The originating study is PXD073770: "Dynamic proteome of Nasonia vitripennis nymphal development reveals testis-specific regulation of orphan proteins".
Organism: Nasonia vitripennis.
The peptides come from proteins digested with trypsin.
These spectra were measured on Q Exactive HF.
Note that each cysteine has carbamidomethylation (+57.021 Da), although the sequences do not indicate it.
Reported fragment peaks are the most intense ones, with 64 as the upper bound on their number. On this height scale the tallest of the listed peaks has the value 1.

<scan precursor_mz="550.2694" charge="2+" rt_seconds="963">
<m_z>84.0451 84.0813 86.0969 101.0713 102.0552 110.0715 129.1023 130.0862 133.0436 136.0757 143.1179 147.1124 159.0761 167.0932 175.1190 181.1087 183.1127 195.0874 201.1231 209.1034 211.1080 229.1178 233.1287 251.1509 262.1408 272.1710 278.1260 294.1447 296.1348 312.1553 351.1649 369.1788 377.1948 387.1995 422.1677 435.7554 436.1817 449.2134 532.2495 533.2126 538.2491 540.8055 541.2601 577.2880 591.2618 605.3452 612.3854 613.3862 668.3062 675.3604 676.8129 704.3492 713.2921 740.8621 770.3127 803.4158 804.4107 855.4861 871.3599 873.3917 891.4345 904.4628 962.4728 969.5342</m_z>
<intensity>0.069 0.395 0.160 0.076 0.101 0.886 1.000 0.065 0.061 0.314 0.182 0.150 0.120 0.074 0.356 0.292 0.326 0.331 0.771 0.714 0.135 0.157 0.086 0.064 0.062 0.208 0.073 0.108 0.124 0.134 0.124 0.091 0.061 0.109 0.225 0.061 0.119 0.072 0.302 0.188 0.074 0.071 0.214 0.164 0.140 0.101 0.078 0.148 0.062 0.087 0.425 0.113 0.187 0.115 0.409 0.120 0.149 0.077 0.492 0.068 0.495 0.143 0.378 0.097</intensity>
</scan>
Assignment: HASELCVQR
Chance of being right: 0.99
Chemical formula: C44H74N16O15S
Intensity explained: 32%
Peak annotations: 175.1190 y(1); 675.3604 y(5); 804.4107 y(6); 891.4345 y(7); 962.4728 y(8); 209.1034 b(2); 296.1348 b(3); 278.1260 b(3)-H2O; 181.1087 a(2); 541.2601 precursor-H2O++; 84.0451 imm(E-H2O); 86.0969 imm(L/I); 101.0713 imm(Q); 102.0552 imm(E); 110.0715 imm(H); 133.0436 imm(C(cam))
Probably co-isolated: EVTGYQCDK, charge 2, m/z 550.24; its peaks: 147.1124 y(1); 229.1178 b(2); 262.1408 y(2); 422.1677 y(3); 713.2921 y(5); 770.3127 y(6); 871.3599 y(7)